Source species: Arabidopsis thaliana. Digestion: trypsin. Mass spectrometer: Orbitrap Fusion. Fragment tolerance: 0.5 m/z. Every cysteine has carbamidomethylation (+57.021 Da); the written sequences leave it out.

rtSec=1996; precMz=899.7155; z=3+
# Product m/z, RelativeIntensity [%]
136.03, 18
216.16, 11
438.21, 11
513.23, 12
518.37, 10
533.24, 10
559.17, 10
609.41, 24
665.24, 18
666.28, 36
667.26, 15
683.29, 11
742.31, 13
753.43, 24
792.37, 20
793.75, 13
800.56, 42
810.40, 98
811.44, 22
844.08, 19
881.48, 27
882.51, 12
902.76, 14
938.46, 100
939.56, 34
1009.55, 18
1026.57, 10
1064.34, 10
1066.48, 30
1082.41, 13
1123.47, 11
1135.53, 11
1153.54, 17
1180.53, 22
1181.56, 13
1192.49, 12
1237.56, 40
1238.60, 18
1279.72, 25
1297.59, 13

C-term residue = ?
Lysine (K)

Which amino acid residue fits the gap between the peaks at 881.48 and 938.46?
The match is glycine (G): gap 56.98, residue mass 57.02.

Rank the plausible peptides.
YGGGGGSFGGGGGGGAGSYGGGGAGAGSGGGGGFSK (99%)

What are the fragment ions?
438.21 [y4], 609.41 [y7], 666.28 [y8], 753.43 [y9], 810.40 [y10], 881.48 [y11], 938.46 [y12], 1009.55 [y13], 1066.48 [y14], 1123.47 [y15], 1180.53 [y16], 1237.56 [y17], 683.29 [b8], 513.23 [b14++], 1082.41 [b15], 1297.59 [b18], 216.16 [y2-H2O], 792.37 [y10-H2O], 665.24 [b8-H2O], 1135.53 [b16-H2O], 1192.49 [b17-H2O], 1153.54 [b16 or y31++], 136.03 [imm(Y)], 667.26 [y8 13C], 811.44 [y10 13C], 882.51 [y11 13C], 939.56 [y12 13C], 1181.56 [y16 13C], 1238.60 [y17 13C]

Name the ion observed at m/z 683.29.
The peak at m/z 683.29 comes from b8, that is, the first 8 residues (YGGGGGSF), charge 1+.

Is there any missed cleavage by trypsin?
No.

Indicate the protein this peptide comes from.
Eukaryotic translation initiation factor 4B2 (EIF4B2, Q9SAD7), residues 185 to 220 (shared; other genes: 1).

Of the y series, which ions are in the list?
y4, y7, y8, y9, y10, y11, y12, y13, y14, y15, y16 and y17.